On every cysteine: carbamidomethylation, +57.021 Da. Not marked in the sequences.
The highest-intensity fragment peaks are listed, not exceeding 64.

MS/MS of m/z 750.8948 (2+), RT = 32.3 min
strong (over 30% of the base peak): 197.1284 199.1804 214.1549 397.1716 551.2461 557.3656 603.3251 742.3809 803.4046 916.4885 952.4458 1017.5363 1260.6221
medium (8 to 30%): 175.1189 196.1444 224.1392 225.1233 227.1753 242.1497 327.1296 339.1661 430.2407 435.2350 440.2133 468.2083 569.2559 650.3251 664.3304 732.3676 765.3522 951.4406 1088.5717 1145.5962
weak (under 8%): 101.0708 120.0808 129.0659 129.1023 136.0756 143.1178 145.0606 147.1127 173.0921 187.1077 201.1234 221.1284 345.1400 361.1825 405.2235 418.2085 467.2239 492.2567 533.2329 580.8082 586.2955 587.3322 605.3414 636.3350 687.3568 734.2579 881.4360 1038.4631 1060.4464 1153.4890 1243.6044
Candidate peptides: {"QLNGATIAEPAPYR": "almost certain"}
Modifications: none; Molecular formula: C66H105N19O21; Intensity explained: 52%; Backbone bonds with an ion: 10 of 13; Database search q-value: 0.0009; Observed mass: 1499.775 Da; Order not fixed by the main ion series: Q1-L2, P10-A11, P12-Y13
Assignments: y1 at 175.1189 | y3 at 435.2350 | y5 at 603.3251 | y6 at 732.3676 | y7 at 803.4046 | y8 at 916.4885 | y9 at 1017.5363 | y10 at 1088.5717 | y11 at 1145.5962 | b2 at 242.1497 | y3-NH3 at 418.2085 | y5-NH3 at 586.2955 | b2-H2O at 224.1392 | b2-NH3 at 225.1233 | b3-NH3 at 339.1661 | b5-NH3 at 467.2239 | b9-NH3 at 881.4360 | a1 at 101.0708 | a2 at 214.1549 | precursor-NH3 2+ at 742.3809 | internal GA at 129.0659 | internal AT at 173.0921 | Y immonium at 136.0756

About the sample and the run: The digesting enzyme was trypsin. Recorded with HCD fragmentation (instrument: Orbitrap Exploris 480).